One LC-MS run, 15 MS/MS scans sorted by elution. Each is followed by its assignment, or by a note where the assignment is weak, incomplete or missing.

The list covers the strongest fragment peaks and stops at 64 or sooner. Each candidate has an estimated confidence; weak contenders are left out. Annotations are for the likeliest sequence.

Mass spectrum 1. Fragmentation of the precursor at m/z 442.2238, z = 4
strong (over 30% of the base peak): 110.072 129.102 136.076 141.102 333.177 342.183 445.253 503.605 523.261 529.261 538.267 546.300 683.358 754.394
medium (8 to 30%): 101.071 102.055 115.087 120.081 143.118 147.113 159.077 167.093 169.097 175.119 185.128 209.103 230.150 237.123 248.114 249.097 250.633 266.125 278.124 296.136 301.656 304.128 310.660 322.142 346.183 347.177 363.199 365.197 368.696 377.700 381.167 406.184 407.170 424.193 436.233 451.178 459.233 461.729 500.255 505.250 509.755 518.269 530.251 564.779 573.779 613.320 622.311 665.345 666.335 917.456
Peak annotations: -
Candidate: no peptide assigned
Precursor neutral mass: 1764.866 Da

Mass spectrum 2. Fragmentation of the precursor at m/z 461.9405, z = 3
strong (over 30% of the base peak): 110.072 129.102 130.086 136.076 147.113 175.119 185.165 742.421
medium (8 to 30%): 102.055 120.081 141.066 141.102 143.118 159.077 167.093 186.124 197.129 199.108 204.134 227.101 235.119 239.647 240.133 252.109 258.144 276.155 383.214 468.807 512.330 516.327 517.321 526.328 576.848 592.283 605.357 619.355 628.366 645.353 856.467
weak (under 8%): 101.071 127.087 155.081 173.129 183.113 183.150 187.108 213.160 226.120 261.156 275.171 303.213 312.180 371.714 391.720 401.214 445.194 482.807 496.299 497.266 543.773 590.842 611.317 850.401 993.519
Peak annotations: y1 +K (147.113) | y2 +E (276.155) | b10 2+ (619.355) | y1-H2O (129.102) | y1-NH3 (130.086) | y2-H2O (258.144) | y10-H2O 2+ (576.848) | imm. E (102.055)
Candidate: (+57.02)-RLNRPLTLSEK
Match probability: 25%
Next best: RLNRPLTLSE(+57.02)K (5%)
Localization is not certain.
Precursor neutral mass: 1382.800 Da

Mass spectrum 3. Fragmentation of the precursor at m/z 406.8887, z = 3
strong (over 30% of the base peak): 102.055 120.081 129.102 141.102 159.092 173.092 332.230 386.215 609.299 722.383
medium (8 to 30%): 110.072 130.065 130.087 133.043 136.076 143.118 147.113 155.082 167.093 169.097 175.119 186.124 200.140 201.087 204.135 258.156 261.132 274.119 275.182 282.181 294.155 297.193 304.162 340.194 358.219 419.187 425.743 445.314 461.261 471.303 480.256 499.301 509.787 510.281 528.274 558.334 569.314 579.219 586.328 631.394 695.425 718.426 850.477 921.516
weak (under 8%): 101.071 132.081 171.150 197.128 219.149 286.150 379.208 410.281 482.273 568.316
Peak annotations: -
Candidate: none found
Precursor neutral mass: 1217.644 Da

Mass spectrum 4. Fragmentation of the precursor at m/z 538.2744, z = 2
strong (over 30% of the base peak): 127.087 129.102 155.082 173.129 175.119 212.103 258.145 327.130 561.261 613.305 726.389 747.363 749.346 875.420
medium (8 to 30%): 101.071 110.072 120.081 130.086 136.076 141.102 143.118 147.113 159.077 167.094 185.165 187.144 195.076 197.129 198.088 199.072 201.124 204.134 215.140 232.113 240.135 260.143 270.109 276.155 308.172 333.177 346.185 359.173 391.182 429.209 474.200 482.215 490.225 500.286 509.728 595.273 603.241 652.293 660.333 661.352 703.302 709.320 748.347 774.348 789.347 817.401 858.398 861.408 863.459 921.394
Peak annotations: y1 +R (175.119) | y3 +EE(+57.02) (490.225) | y4 +A (561.261) | y5 +V (660.333) | y6 +S (747.363) | y7 +Q (875.420) | b2 +SL (201.124) | y7-NH3 (858.398) | y7-H2O 2+ (429.209) | a2 (173.129) | internal SVA-H2O (240.135) | internal SVA (258.145) | imm. Q (101.071)
Candidate: SLQSVAEE(+57.02)R
Match probability: 40%
Next best: SLQSVAE(+57.02)ER (35%)
Localization is not certain.
Precursor neutral mass: 1074.534 Da

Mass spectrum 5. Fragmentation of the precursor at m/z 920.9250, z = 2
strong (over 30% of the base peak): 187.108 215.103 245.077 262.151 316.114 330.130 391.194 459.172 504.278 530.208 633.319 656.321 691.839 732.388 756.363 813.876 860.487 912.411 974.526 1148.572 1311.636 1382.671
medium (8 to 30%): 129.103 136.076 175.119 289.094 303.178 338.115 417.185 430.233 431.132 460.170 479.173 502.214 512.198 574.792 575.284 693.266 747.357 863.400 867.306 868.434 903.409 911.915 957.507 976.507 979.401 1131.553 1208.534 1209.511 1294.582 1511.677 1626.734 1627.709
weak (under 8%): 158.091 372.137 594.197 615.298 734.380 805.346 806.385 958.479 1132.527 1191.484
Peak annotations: -
Candidate: none found
Precursor neutral mass: 1839.835 Da

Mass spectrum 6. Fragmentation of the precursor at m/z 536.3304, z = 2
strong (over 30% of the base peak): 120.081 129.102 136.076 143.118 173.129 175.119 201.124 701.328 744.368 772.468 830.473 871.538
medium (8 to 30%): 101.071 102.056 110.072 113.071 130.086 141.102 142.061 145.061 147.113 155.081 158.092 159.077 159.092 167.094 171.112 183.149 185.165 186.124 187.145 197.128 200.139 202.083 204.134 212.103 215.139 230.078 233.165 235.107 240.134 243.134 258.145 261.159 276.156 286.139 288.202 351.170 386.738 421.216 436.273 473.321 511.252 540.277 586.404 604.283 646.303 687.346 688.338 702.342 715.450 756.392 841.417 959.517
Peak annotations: y1 +R (175.119) | y3 +IK(+57.02) (473.321) | y4 +I (586.404) | y5 +E (715.450) | y6 +G (772.468) | y6 2+ (386.738) | y7 +V (871.538) | y7 2+ (436.273) | b2 +SL (201.124) | y1-NH3 (158.092) | a2 (173.129) | internal VGE (286.139) | imm. E (102.056)
Candidate: SLVGEIIK(+57.02)R
Match probability: 75%
Next best: nothing close
Precursor neutral mass: 1070.646 Da

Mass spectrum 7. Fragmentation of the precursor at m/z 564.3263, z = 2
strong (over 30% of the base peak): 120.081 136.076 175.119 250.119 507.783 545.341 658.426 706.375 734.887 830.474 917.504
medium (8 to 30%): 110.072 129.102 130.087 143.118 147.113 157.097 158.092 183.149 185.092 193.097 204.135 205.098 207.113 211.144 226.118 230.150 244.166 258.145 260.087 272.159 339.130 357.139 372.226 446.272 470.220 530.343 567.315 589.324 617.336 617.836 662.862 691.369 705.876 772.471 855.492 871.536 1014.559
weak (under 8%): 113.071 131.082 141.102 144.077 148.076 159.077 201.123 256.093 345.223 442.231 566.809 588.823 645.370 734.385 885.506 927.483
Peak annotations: y1 +R (175.119) | y3 +AV (345.223) | y4 +T (446.272) | y5 +V (545.341) | y6 +I (658.426) | y7 +D(+57.02) (830.474) | y8 +S (917.504) | y9 +P (1014.559) | y9 2+ (507.783) | b2 +LP (211.144) | b4 +SD(+57.02) (470.220) | y1-NH3 (158.092) | a2 (183.149) | a4 (442.231) | internal VTA (272.159) | internal PSD(+57.02)-H2O (339.130) | internal PSD(+57.02) (357.139)
Candidate: LPSD(+57.02)IVTAVR
Match probability: 90%
Next best: nothing close
Mass error: +3.0 ppm
Matched intensity: 40%
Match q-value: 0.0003
Precursor neutral mass: 1126.638 Da
Residues whose order the peaks leave open: A8-V9

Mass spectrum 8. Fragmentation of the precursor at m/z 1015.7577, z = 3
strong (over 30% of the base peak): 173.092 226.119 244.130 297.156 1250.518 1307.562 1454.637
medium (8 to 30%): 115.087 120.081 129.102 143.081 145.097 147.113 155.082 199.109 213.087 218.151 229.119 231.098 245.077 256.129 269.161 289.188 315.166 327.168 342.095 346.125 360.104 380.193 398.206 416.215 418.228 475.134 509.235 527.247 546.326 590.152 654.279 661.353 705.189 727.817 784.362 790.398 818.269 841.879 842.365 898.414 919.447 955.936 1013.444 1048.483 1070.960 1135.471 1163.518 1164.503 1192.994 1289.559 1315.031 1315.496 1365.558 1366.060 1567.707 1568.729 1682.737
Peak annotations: y1 +K (147.113) | y2 +A (218.151) | y3 +A (289.188) | y3 2+ (145.097) | y4 +E (418.228) | y5 +K (546.326) | y6 +D (661.353) | y7 +E (790.398) | y8 +E (919.447) | y9 +E (1048.483) | y10 +D (1163.518) | y11 +S (1250.518) | y12 +G (1307.562) | y12 2+ (654.279) | y13 +F (1454.637) | y13 2+ (727.817) | y14 +L (1567.707) | y14 2+ (784.362) | y15 +D (1682.737) | y15 2+ (841.879) | y16 2+ +I (898.414) | y17 2+ +D (955.936) | y18 2+ +D (1013.444) | y19 2+ +D (1070.960) | y20 2+ +E (1135.471) | y21 2+ +D (1192.994) | y23 2+ +ED (1315.031) | y24 2+ +T (1365.558) | b2 +AA (143.081) | b3 +T (244.130) | b4 +A (315.166) | b5 +T (416.215) | y1-H2O (129.102) | y12-H2O (1289.559) | b3-H2O (226.119) | b4-H2O (297.156) | b5-H2O (398.206) | b6-H2O (527.247) | a2 (115.087) | internal AT-H2O (155.082) | internal AT (173.092) | internal TE-H2O (213.087) | internal DI (229.119) | internal TE (231.098) | internal ED (245.077) | internal EDD-H2O (342.095) | internal TED (346.125) | internal EDD (360.104) | internal DDED (475.134) | imm. F (120.081) | y24 2+ isotope (1366.060)
Candidate: AATATEDDEDDDIDLFGSDEEEDKEAAK isolated at M+1
Match probability: 99%
Next best: nothing close
Matched intensity: 86%
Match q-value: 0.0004
Taxon: Equus caballus
Precursor neutral mass: 3044.251 Da (M+1 peak)
Residues whose order the peaks leave open: E6-D7

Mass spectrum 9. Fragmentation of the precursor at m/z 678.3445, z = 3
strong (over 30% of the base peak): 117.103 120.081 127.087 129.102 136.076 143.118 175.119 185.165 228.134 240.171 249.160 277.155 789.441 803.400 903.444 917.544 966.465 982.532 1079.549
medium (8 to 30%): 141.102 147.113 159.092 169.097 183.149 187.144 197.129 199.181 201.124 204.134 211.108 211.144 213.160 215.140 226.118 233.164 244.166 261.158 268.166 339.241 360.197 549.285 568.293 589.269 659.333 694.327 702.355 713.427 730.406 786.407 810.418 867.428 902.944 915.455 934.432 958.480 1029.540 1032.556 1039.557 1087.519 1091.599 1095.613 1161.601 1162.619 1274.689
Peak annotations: y1 +R (175.119) | y6 (789.441) | y7 +K (917.544) | y8 +D (1032.556) | y9 +E (1161.601) | y10 +L (1274.689) | y14 2+ (867.428) | y15 2+ +A (902.944) | b2 +VQ (228.134) | b2-NH3 (211.108) | imm. F (120.081) | imm. W (159.092) | y15 2+ isotope (903.444)
Candidate: VQAC(+57.02)NNALEDKPAFLWR isolated at M+1
Match probability: 99%
Next best: nothing close
Matched intensity: 24%
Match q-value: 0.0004
Taxon: Equus caballus
Precursor neutral mass: 2032.012 Da (M+1 peak)
Residues whose order the peaks leave open: V1-Q2, C4-A7, P12-W16

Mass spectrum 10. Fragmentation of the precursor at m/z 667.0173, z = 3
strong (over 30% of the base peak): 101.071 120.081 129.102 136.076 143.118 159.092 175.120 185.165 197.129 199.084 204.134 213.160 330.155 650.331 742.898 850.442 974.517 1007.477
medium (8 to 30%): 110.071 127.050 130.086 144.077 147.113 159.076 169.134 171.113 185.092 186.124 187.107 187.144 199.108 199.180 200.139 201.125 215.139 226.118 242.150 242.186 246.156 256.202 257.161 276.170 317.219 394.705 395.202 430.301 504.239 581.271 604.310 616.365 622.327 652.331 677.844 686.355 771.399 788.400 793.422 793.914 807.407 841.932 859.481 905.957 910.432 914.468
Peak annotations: y1 +R (175.120) | y2 +A (246.156) | y4 +EE (504.239) | y6 +QR (788.400) | y6 2+ (394.705) | y10 2+ (622.327) | y11 2+ +Q (686.355) | y12 2+ +L (742.898) | y13 2+ +T (793.422) | y14 2+ +N (850.442) | y15 2+ +Q (914.468) | b2 +GL (171.113) | y11-NH3 2+ (677.844) | y14-NH3 2+ (841.932) | y15-NH3 2+ (905.957) | b4-H2O (395.202) | a2 (143.118) | imm. Q (101.071)
Candidate: GLQNTLQQVLDQREEAR isolated at M+1
Match probability: 99%
Next best: nothing close
Matched intensity: 30%
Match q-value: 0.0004
Taxon: Equus caballus
Precursor neutral mass: 1998.030 Da (M+1 peak)
Residues whose order the peaks leave open: G1-L2, Q8-D11, Q12-R13

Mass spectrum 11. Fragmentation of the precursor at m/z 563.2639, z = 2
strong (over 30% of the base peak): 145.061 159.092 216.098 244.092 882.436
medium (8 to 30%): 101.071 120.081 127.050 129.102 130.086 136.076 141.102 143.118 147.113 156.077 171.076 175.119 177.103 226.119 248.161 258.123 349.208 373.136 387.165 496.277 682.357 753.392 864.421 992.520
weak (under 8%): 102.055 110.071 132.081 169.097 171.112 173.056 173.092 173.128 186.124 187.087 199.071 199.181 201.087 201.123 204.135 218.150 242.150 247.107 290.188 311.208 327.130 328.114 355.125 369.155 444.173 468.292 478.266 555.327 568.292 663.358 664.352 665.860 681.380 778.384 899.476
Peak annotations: y1 +K (147.113) | y2 +T (248.161) | y3 +T (349.208) | y4 +F (496.277) | y5 +W (682.357) | y6 +A (753.392) | y7 +E (882.436) | b1 +(+57.02)-D (173.056) | b2 +A (244.092) | b3 +E (373.136) | b4 +A (444.173) | y1-H2O (129.102) | y1-NH3 (130.086) | y4-H2O (478.266) | y5-H2O (664.352) | y7-H2O (864.421) | b3-H2O (355.125) | a1 (145.061) | a2 (216.098) | internal AE-CO (173.092) | internal AE (201.087) | internal AW (258.123) | internal EAW-H2O (369.155) | internal EAW (387.165) | imm. E (102.055) | imm. F (120.081) | imm. W (159.092)
Candidate: (+57.02)-DAEAWFTTK
Match probability: 70%
Next best: D(+57.02)AEAWFTTK (20%)
Localization is not certain.
Taxon: Equus caballus
Precursor neutral mass: 1124.513 Da

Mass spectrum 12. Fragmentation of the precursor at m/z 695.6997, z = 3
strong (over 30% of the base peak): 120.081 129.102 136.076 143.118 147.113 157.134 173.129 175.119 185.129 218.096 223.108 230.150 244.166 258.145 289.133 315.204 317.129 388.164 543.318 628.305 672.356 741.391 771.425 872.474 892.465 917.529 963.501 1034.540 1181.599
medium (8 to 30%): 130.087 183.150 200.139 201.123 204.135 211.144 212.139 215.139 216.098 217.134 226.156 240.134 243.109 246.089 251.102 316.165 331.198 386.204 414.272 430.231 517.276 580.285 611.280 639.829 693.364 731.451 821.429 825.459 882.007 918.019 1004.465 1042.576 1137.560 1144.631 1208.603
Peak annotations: y1 +K (147.113) | y2 +P (244.166) | y3 +A (315.204) | y4 +D (430.231) | y5 +L (543.318) | y6 +E (672.356) | y7 +V (771.425) | y8 +T (872.474) | y10 +GL (1042.576) | b2 +(+57.02)-SL (258.145) | b3 +Q (386.204) | b5 +NQ (628.305) | b6 +I (741.391) | y1-H2O (129.102) | y1-NH3 (130.087) | y2-H2O (226.156) | b2-H2O (240.134) | b5-NH3 (611.280) | a2 (230.150)
Candidate: (+57.02)-SLQNQITNSGLTVELDAPK
Match probability: 70%
Next best: nothing close
Precursor neutral mass: 2084.077 Da

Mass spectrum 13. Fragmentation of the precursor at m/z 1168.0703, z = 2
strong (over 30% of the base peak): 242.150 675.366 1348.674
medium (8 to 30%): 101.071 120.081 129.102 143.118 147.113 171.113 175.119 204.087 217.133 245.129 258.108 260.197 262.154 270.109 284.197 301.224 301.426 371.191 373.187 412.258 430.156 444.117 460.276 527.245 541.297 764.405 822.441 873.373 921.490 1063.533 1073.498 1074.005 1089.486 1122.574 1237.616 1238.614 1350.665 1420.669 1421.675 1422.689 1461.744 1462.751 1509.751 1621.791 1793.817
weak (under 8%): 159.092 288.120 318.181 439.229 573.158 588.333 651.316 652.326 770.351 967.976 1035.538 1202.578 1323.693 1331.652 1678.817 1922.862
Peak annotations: y1 +K (147.113) | y2 +L (260.197) | y4 +AE (460.276) | y5 +Q (588.333) | y6 +S (675.366) | y7 +F (822.441) | y8 +V (921.490) | y9 +N (1035.538) | y10 +S (1122.574) | y12 +PE (1348.674) | y13 +L (1461.744) | y14 +C(+57.02) (1621.791) | y15 +G (1678.817) | y16 +N(+0.98) (1793.817) | y17 +E (1922.862) | b2 +AV (171.113) | b3 +L (284.197) | b4 +Q (412.258) | b5 +E (541.297) | b8 +N(+0.98)GC(+57.02) (873.373) | y1-H2O (129.102) | y12-NH3 (1331.652) | y19-H2O 2+ (1073.498) | y19-NH3 2+ (1074.005) | a2 (143.118) | internal LQ (242.150) | internal QE (258.108) | internal LQE (371.191) | internal QEN(+0.98)G (430.156) | internal PESNV (527.245) | imm. Q (101.071) | imm. F (120.081) | y13 isotope (1462.751)
Candidate: AVLQEN(+0.98)GC(+57.02)LPESNVFSQAELK isolated at M+1
Match probability: 90%
Next best: nothing close
Matched intensity: 60%
Taxon: Equus caballus
Precursor neutral mass: 2334.126 Da (M+1 peak)
Residues whose order the peaks leave open: A1-V2, P10-E11, A18-E19

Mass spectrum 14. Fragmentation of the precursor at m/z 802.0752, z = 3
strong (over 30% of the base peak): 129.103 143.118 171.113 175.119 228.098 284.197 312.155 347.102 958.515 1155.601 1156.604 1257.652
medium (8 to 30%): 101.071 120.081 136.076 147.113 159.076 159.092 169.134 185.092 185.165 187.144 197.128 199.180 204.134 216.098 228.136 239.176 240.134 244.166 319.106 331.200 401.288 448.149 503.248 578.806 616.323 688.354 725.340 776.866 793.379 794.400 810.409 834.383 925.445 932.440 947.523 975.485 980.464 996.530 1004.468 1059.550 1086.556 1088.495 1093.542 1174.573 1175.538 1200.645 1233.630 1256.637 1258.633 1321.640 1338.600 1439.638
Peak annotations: y1 +K (147.113) | y2 +P (244.166) | y3 +S (331.200) | y5 +GD (503.248) | y6 +L (616.323) | y7 +H(+57.02) (810.409) | y8 +D (925.445) | y9 +Y (1088.495) | y10 +S (1175.538) | y11 +Y (1338.600) | y12 +T (1439.638) | y13 2+ +L (776.866) | y14 2+ +D (834.383) | y16 2+ +PV (932.440) | y18 2+ +GS (1004.468) | b2 +VA (171.113) | b3 +L (284.197) | y1-H2O (129.103) | y7-NH3 (793.379) | a2 (143.118) | internal PVD (312.155) | imm. Y (136.076)
Candidate: VALIGSPVDLTYSYDH(+57.02)LGDSPK
Match probability: 70%
Next best: nothing close
Precursor neutral mass: 2403.204 Da

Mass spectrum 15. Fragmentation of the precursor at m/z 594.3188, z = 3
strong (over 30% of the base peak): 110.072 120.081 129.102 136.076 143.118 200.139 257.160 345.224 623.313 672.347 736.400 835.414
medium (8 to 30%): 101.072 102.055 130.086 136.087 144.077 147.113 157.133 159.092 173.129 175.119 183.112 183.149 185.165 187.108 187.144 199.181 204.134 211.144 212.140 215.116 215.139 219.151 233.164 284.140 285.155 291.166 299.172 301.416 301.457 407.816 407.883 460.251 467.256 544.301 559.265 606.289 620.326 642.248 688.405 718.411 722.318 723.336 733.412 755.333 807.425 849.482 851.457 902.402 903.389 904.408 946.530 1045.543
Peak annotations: -
Candidate: none found
Precursor neutral mass: 1779.935 Da

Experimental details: Organism of origin: Equus caballus. Sample details: material: embryo (conceptus). Enzyme: trypsin. Spectra were recorded on Q Exactive HF using HCD fragmentation.